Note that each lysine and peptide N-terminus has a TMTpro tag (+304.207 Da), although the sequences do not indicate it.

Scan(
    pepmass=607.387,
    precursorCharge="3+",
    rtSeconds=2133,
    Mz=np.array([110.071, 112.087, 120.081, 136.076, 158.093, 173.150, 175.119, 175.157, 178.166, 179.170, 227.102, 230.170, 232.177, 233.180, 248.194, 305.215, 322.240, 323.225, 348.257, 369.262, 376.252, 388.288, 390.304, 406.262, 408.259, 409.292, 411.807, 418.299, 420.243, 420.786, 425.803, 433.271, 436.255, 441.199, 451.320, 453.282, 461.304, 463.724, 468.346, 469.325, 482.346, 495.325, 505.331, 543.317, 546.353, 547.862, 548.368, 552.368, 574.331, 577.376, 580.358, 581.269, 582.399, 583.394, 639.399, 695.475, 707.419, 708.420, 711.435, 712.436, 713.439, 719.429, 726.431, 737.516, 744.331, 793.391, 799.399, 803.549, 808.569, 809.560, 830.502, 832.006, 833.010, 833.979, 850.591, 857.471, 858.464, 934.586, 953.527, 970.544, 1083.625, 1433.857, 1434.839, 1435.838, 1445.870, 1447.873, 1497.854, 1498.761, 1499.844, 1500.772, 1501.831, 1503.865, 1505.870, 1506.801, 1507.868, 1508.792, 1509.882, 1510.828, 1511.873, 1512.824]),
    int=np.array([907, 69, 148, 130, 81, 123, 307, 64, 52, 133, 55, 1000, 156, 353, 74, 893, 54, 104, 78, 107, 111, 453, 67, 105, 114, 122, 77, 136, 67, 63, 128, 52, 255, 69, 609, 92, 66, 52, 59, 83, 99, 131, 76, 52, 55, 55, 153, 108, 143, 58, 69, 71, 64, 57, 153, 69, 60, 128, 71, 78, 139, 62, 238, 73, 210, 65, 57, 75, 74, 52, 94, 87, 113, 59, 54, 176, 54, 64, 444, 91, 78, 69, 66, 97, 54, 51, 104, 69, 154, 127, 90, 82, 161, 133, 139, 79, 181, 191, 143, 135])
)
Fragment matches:
- y1, 451.320
- y2, 552.368
- y3, 639.399
- y4, 726.431
- y5, 857.471
- b1, 737.516
- b1²⁺, 369.262
- b2²⁺, 425.803
- b3²⁺, 482.346
- b4²⁺, 547.862
- y4-H2O, 708.420
- y6-NH3, 953.527
- tag ion, 305.215
What it could be:
- KLLMSSTK, probability 0.99
Chemical formula: C63[13C]21H149N13[15N]6O21S | Share of listed intensity explained: 23% | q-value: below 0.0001 | Source protein: Exosome complex component RRP46 (EXOSC5, Q9NQT4) | Location: 191-198 | Species: Homo sapiens

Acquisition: The sample comes from Homo sapiens. Conditions of this sample: strain: LNCaP; material: nuclear lysate. Enzyme used for proteolysis: trypsin. The mass spectrometer used was Orbitrap Exploris 480, with HCD as the fragmentation method.